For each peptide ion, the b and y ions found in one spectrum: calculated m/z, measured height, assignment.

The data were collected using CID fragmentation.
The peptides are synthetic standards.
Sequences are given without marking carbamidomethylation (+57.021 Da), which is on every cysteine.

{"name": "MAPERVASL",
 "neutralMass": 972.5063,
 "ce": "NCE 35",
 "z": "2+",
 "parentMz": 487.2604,
 "peak_list": {"386.222": [100, "y7^2"], "771.436": [17, "y7"], "421.740": [13, "y8^2"], "203.085": [6, "b2"], "755.387": [6, "b7"], "219.134": [4, "y2"], "842.419": [2, "b8"], "684.350": [1, "b6"]}}

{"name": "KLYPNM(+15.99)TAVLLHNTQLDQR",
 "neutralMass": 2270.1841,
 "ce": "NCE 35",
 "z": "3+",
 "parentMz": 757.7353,
 "peak_list": {"985.014": [100, "b17^2"], "933.978": [56, "y16^2"], "303.178": [39, "y2"], "1015.510": [38, "y17^2"], "1072.052": [25, "y18^2"], "874.438": [21, "y7"], "1011.497": [15, "y8"], "699.384": [11, "b12^2"], "506.252": [10, "y8^2"], "935.466": [9, "b8"], "1260.702": [9, "b11"], "405.250": [7, "b3"], "870.959": [7, "b15^2"], "659.347": [6, "y5"], "806.929": [6, "b14^2"], "927.501": [6, "b16^2"], "828.430": [5, "y14^2"], "864.428": [5, "b7"], "1034.534": [5, "b9"], "1147.618": [5, "b10"], "562.794": [4, "y9^2"], "619.336": [4, "y10^2"], "1049.043": [4, "b18^2"], "1124.581": [4, "y9"], "531.289": [3, "y4"], "574.313": [3, "b10^2"], "630.855": [3, "b11^2"], "885.452": [3, "y15^2"], "242.186": [2, "b2"], "418.204": [2, "y3"], "517.771": [2, "b9^2"], "668.870": [2, "y11^2"], "704.389": [2, "y12^2"], "1237.665": [2, "y10"], "251.655": [1, "b4^2"], "432.718": [1, "b7^2"], "760.395": [1, "y6"]}}

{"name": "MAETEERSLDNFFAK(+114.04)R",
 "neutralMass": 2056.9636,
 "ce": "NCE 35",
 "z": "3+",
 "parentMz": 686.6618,
 "peak_list": {"635.362": [100, "y4"], "863.929": [96, "y13^2"], "928.450": [75, "y14^2"], "963.969": [67, "y15^2"], "712.312": [55, "b12^2"], "488.294": [49, "y3"], "748.884": [37, "y11^2"], "813.405": [32, "y12^2"], "638.777": [29, "b11^2"], "782.431": [18, "y5"], "896.474": [18, "y6"], "1011.501": [15, "y7"], "417.257": [14, "y2"], "581.756": [14, "b10^2"], "942.433": [13, "b15^2"], "332.127": [12, "b3"], "785.846": [12, "b13^2"], "448.741": [11, "y6^2"], "506.254": [9, "y7^2"], "1047.478": [9, "b9"], "1162.505": [8, "b10"], "562.218": [6, "b5"], "821.364": [6, "b14^2"], "847.361": [6, "b7"], "934.393": [6, "b8"], "203.085": [5, "b2"], "1276.547": [5, "b11"], "318.185": [4, "y4^2"], "391.719": [4, "y5^2"], "433.175": [4, "b4"], "524.242": [4, "b9^2"], "562.796": [4, "y8^2"], "424.184": [3, "b7^2"], "606.312": [3, "y9^2"], "1423.616": [2, "b12"], "467.700": [1, "b8^2"]}}

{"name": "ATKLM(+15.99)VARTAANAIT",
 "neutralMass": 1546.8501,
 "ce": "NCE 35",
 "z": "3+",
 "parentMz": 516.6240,
 "peak_list": {"714.903": [100, "b14^2"], "658.361": [54, "b13^2"], "622.843": [5, "b12^2"], "489.267": [4, "y5"]}}

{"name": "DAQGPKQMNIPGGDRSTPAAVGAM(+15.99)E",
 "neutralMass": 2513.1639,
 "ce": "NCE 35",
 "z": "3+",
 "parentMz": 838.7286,
 "peak_list": {"1046.516": [100, "b21^2"], "996.981": [41, "b20^2"], "877.418": [32, "b17^2"], "829.894": [28, "y17^2"], "1110.545": [26, "b23^2"], "761.350": [16, "y8"], "961.463": [13, "b19^2"], "716.330": [12, "y15^2"], "423.154": [11, "y4"], "1075.026": [10, "b22^2"], "522.223": [9, "y5"], "826.894": [7, "b16^2"], "1083.525": [6, "b10"], "542.266": [5, "b10^2"], "593.260": [5, "y6"], "295.096": [4, "y2"], "783.378": [4, "b15^2"], "664.297": [3, "y7"], "772.872": [3, "y16^2"], "862.398": [3, "y9"], "949.430": [3, "y10"], "1184.063": [3, "b24^2"], "1200.076": [3, "y24^2"], "1431.653": [3, "y15"], "590.793": [2, "b11^2"], "705.328": [2, "b14^2"], "725.358": [2, "b7"], "597.299": [1, "b6"], "610.782": [1, "y12^2"], "856.398": [1, "b8"], "970.441": [1, "b9"], "1072.017": [1, "y21^2"], "1100.528": [1, "y22^2"]}}

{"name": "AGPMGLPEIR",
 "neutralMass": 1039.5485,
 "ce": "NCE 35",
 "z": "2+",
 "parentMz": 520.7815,
 "peak_list": {"456.752": [100, "y8^2"], "514.298": [58, "y4"], "684.404": [37, "y6"], "627.382": [13, "y5"], "414.181": [12, "b5"], "527.265": [12, "b6"], "357.159": [8, "b4"], "485.263": [8, "y9^2"], "288.203": [6, "y2"], "226.119": [5, "b3"], "175.119": [3, "y1"], "815.444": [3, "y7"], "866.444": [3, "b9"], "753.360": [2, "b8"], "624.317": [1, "b7"], "912.497": [1, "y8"]}}

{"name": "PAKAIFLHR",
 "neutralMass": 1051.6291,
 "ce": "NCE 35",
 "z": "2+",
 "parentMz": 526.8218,
 "peak_list": {"756.452": [100, "y6"], "442.777": [91, "y7^2"], "481.313": [89, "b5"], "685.414": [79, "y5"], "572.330": [55, "y4"], "478.295": [53, "y8^2"], "368.229": [38, "b4"], "297.192": [26, "b3"], "314.694": [25, "b6^2"], "884.547": [25, "y7"], "425.262": [20, "y3"], "439.766": [20, "b8^2"], "878.525": [20, "b8"], "312.178": [17, "y2"], "175.119": [16, "y1"], "741.466": [12, "b7"], "628.382": [11, "b6"], "378.729": [8, "y6^2"], "169.097": [7, "b2"], "371.237": [7, "b7^2"], "955.584": [7, "y8"], "286.669": [5, "y4^2"], "343.211": [5, "y5^2"], "241.160": [4, "b5^2"], "184.618": [3, "b4^2"]}}

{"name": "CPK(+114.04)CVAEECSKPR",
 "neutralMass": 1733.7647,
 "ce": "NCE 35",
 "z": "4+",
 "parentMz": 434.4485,
 "peak_list": {"488.729": [100, "y8^2"], "538.264": [30, "y9^2"], "453.211": [26, "y7^2"], "380.167": [13, "b5^2"], "415.686": [13, "b6^2"], "330.633": [9, "b4^2"], "388.690": [7, "y6^2"], "326.155": [5, "y8^3"], "525.585": [5, "y12^3"], "259.462": [4, "y6^3"], "412.522": [4, "y10^3"], "272.172": [3, "y2"], "359.178": [3, "y9^3"], "500.229": [3, "b3"], "200.637": [2, "y3^2"], "324.168": [2, "y5^2"], "480.207": [2, "b7^2"], "487.299": [2, "y4"], "493.234": [2, "y11^3"], "618.279": [2, "y10^2"], "660.259": [2, "b4"], "250.618": [1, "b3^2"], "258.091": [1, "b2"], "302.476": [1, "y7^3"], "400.267": [1, "y3"], "647.329": [1, "y5"]}}

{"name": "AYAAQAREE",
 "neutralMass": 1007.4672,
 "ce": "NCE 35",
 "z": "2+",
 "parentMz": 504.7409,
 "peak_list": {"632.300": [100, "y5"], "431.214": [65, "b8^2"], "703.337": [59, "y6"], "377.182": [51, "b4"], "433.204": [47, "y3"], "732.379": [47, "b7"], "306.145": [43, "b3"], "861.421": [37, "b8"], "469.222": [31, "y8^2"], "576.278": [27, "b6"], "277.103": [16, "y2"], "148.060": [14, "y1"], "235.108": [8, "b2"], "774.374": [4, "y7"]}}

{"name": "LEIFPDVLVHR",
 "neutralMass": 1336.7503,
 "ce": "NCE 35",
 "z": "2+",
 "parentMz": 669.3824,
 "peak_list": {"835.478": [100, "y7"], "548.319": [46, "y9^2"], "491.777": [36, "y8^2"], "982.547": [33, "y8"], "418.243": [28, "y7^2"], "243.134": [27, "b2"], "356.218": [24, "b3"], "1095.631": [14, "y9"], "623.399": [12, "y5"], "503.286": [11, "b4"], "524.330": [10, "y4"], "411.246": [8, "y3"], "312.178": [7, "y2"], "738.426": [7, "y6"], "612.840": [4, "y10^2"], "814.435": [4, "b7"], "927.519": [3, "b8"], "1026.587": [3, "b9"], "1163.646": [3, "b10"], "715.366": [2, "b6"]}}